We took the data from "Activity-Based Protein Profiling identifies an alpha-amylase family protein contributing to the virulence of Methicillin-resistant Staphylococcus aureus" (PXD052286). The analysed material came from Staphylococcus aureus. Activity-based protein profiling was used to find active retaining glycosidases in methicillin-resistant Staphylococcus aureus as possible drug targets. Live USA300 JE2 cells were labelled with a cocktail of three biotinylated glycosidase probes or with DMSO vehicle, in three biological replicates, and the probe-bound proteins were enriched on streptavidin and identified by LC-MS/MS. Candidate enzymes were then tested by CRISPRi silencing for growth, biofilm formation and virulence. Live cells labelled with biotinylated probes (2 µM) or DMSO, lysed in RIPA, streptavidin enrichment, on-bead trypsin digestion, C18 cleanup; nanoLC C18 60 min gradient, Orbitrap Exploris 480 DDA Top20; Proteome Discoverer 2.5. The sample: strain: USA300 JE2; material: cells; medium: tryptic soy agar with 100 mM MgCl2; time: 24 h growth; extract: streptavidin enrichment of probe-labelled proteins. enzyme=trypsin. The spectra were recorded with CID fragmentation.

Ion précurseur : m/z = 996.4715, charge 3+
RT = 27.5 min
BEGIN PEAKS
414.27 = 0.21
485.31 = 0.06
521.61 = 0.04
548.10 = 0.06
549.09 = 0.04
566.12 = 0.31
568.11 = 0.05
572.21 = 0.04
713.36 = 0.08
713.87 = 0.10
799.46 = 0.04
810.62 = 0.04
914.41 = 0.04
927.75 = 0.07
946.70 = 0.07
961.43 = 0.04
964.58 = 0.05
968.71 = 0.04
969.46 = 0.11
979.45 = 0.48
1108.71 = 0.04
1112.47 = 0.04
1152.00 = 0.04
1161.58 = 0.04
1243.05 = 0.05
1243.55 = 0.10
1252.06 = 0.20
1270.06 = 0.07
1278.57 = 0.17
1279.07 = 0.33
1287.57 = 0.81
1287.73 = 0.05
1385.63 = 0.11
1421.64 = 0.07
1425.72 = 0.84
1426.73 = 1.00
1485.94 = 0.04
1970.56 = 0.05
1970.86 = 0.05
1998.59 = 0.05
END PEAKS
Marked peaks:
414.27  y4
485.31  y5 +A
799.46  y8 +NSL
1161.58  y11 +C(cam)TT
1152.00  b22++
1252.06  b24++ +SL
1287.57  b25++ +A
1385.63  b27++ +PV
1243.05  b24-H2O++
1243.55  b24-NH3++
1278.57  b25-H2O++
1279.07  b25-NH3++
Candidate: NTNHQELDGSETVVSGASC(cam)TTNSLAPVAK
How sure: tentative, 60%
Next best: another sequence or form [tentative, 40%]
Measured neutral mass: 2986.393 Da